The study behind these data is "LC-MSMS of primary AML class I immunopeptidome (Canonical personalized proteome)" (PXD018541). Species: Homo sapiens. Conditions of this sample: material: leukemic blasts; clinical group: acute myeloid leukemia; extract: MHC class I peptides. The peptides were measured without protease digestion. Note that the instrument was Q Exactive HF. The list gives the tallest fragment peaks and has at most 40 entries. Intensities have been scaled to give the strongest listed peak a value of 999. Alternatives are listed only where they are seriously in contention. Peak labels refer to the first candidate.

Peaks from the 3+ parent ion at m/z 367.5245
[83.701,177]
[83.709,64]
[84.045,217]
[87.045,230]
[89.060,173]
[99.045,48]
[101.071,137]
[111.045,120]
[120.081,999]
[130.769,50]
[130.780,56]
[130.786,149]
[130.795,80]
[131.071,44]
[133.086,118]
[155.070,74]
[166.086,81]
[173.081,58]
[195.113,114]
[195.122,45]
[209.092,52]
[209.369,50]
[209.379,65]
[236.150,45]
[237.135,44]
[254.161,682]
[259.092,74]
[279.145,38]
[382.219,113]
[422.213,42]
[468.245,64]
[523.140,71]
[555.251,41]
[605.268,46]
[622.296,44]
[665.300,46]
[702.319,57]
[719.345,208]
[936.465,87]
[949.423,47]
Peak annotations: Imm-F at 120.08, b2 at 254.16, Imm-E-H2O at 84.05, y6 at 719.35, Imm-Q at 101.07, b3 at 382.22, y1 at 166.09, b8^2+ at 468.25, y6-NH3 at 702.32, y5-NH3 at 605.27, b2-H2O at 236.15, y5 at 622.30, b2-NH3 at 237.14
First choice: RPQPGRENF
Reliability: 99%
Molecular formula: C47H73N17O14; Explained intensity: 55%; Species: Homo sapiens